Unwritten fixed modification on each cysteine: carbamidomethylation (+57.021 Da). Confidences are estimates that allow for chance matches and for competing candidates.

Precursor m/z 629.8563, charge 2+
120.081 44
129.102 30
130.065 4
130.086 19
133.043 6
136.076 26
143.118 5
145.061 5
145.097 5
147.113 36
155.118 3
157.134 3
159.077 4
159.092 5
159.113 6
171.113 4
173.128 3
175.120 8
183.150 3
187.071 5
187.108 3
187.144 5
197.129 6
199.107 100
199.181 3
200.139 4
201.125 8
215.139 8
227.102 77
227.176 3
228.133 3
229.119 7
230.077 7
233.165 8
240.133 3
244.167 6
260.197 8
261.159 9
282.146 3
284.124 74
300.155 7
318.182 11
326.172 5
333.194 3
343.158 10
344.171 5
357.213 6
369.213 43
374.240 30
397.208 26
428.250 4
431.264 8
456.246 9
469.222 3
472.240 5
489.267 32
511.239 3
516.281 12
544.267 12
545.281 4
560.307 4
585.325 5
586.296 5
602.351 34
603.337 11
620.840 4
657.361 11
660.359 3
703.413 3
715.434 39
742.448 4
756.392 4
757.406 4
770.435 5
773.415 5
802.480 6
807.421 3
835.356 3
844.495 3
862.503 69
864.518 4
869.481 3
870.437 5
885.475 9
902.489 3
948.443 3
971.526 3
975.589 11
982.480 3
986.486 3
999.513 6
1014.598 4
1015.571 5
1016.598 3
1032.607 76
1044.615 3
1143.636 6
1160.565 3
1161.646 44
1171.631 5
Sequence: PEGLFLLDNIK (prob. 99%)
Modifications: none
Chemical formula: C59H95N13O17
Theoretical neutral mass: 1257.6969 Da
Precursor error: +0.9 ppm
Share of listed intensity explained: 78%
Bonds covered: 10 of 10
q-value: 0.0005
Species: Dicentrarchus labrax
Neutral mass: 1257.698 Da
Order not shown by the fragments: none
Assignments: 120.081 is immonium F, 129.102 is y1-H2O, 130.086 is y1-NH3, 143.118 is int GL-CO, 147.113 is y1, 159.077 is int EG-CO, 171.113 is int GL, 187.071 is int EG, 199.107 is a2, 199.181 is int LL-CO, 200.139 is int NI-CO, 201.125 is int LD-CO, 227.102 is b2, 227.176 is int LL, 228.133 is int NI, 229.119 is int LD, 230.077 is int DN, 233.165 is int LF-CO, 260.197 is y2, 261.159 is int LF, 282.146 is int EGL-H2O, 284.124 is b3, 300.155 is int EGL, 318.182 is int GLF, 343.158 is int LDN, 357.213 is y3-NH3, 369.213 is a4, 374.240 is y3, 397.208 is b4, 431.264 is int GLFL, 456.246 is int LLDN, 472.240 is y4-NH3, 489.267 is y4, 585.325 is y5-NH3, 602.351 is y5, 657.361 is b6, 715.434 is y6, 844.495 is y7-H2O, 862.503 is y7, 885.475 is b8, 971.526 is a9, 975.589 is y8, 982.480 is b9-NH3, 999.513 is b9, 1014.598 is y9-H2O, 1032.607 is y9, 1143.636 is y10-H2O, 1161.646 is y10

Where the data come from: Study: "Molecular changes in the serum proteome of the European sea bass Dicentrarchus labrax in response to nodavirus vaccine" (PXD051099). The specimen is from Dicentrarchus labrax. Experimental condition: material: blood serum. Digestion protease: trypsin. Instrument used: Orbitrap Exploris 480.